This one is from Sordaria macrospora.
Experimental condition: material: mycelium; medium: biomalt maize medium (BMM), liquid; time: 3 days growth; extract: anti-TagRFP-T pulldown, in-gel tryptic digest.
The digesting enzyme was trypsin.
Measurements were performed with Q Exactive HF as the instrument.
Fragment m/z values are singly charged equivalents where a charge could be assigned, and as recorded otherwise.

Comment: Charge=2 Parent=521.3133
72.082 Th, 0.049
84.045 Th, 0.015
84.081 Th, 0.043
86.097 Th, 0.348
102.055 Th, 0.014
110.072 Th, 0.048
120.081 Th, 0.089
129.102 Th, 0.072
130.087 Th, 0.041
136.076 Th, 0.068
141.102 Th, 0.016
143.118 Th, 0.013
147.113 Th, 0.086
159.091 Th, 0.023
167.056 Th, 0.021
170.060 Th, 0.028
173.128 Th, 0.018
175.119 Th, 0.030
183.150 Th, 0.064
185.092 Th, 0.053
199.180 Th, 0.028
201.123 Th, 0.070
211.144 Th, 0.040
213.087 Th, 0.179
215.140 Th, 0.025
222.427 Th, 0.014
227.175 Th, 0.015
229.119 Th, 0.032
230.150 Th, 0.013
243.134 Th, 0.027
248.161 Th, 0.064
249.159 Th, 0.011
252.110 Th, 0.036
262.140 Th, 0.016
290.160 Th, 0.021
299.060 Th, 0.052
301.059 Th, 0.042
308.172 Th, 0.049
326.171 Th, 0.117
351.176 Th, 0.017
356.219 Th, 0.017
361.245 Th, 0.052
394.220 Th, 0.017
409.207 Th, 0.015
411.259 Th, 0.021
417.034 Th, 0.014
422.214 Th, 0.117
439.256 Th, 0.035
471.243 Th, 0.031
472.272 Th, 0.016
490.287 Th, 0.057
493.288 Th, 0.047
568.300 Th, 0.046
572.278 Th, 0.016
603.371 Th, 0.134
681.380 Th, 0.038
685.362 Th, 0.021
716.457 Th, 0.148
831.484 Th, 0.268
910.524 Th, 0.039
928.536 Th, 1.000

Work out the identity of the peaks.
84.045 (imm(E-H2O)), 84.081 (imm(K-NH3)), 86.097 (imm(L/I)), 102.055 (imm(E)), 129.102 (y1-H2O), 130.087 (y1-NH3), 147.113 (y1), 183.150 (a2), 185.092 (int PD-CO), 199.180 (int II-CO), 201.123 (int DI-CO), 211.144 (b2), 213.087 (int PD), 215.140 (int LT), 227.175 (int II), 229.119 (int DI), 230.150 (y2-H2O), 243.134 (int IE), 248.161 (y2), 326.171 (b3), 356.219 (int IIE), 361.245 (y3), 411.259 (a4), 439.256 (b4), 471.243 (int DIIE), 472.272 (y4-H2O), 490.287 (y4), 568.300 (int PDIIE), 603.371 (y5), 681.380 (b6), 716.457 (y6), 831.484 (y7), 910.524 (y8-H2O), 928.536 (y8)

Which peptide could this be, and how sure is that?
LPDIIELTK
Assignment confidence: 99%
Could also be: none

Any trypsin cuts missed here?
Missed sites: 0.

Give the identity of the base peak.
m/z 928.536 is due to y8, that is, the last 8 residues (PDIIELTK), charge 1+.

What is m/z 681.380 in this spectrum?
The peak at m/z 681.380 is b6: the first 6 residues (LPDIIE), charge 1+.